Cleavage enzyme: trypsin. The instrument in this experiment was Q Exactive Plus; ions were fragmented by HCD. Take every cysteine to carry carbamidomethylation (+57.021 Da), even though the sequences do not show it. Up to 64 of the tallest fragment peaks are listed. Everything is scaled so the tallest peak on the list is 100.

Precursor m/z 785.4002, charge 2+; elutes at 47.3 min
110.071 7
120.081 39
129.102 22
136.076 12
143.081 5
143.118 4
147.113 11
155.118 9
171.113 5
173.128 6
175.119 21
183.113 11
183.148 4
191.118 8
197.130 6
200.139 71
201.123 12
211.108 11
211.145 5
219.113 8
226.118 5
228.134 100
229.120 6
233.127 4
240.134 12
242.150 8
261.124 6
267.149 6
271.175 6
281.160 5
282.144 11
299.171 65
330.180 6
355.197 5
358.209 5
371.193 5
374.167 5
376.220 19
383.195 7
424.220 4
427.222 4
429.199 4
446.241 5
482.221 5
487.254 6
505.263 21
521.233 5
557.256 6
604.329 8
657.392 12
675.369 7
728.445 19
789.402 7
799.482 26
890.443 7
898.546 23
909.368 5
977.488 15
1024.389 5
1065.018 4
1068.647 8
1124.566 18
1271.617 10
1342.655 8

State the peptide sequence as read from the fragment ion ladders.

A precursor at m/z 785.4002 with charge 2+ means a neutral mass of 1568.786 Da.

y series (read from the C-terminus; start 19.018, water plus a proton):
y1 147.113: +128.095 = K
y 376.220: +229.107 = a gap (could be Q + T, in either order)
y 505.263: +129.043 = E
y 604.329: +99.066 = V
y 675.369: +71.040 = A
y 789.402: +114.033 = N
y 890.443: +101.041 = T
y 977.488: +87.045 = S
y 1124.566: +147.078 = F
y 1271.617: +147.051 = F
y 1342.655: +71.038 = A
Between the last y ion and the whole peptide (MH+): 227.14 = a gap (could be A + R, or L/I + N, or Q + V, in either order)

With a proton (1.007) as the starting point, the b ladder from the N-terminus reads:
b2 228.134: +227.127 = a gap (could be A + R, or L/I + N, or Q + V, in either order)
b3 299.171: +71.037 = A
b4 446.241: +147.070 = F

Sequence with mass gaps: <227.127>AFFSTNAVE<229.107>K.

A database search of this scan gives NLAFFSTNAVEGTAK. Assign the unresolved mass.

NL accounts for the 227.127 gap (calc. 227.127).
GTA accounts for the 229.107 gap (calc. 229.106).
Its calculated mass is 1568.783 Da, and the precursor gives 1568.786.

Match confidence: near certain
Ions assigned:
- b2, 228.134
- a2, 200.139
- b3, 299.171
- immonium F, 120.081
- y1-18, 129.102
- y5, 505.263
- y4, 376.220
- y11, 1124.566
- y10, 977.488
- y2-17, 201.123
- b2-17, 211.108
- y1, 147.113
- b3-17, 282.144
- y12, 1271.617
- internal AF, 219.113
- internal AF-28, 191.118
- y6, 604.329
- y13, 1342.655
- y8, 789.402
- y9, 890.443
- y7, 675.369
- y5-18, 487.254
- a3, 271.175
- internal VE, 229.120
- b4, 446.241
- internal STNA, 374.167
- internal AV, 171.113
- b3-18, 281.160
- y4-18, 358.209
- internal AV-28, 143.118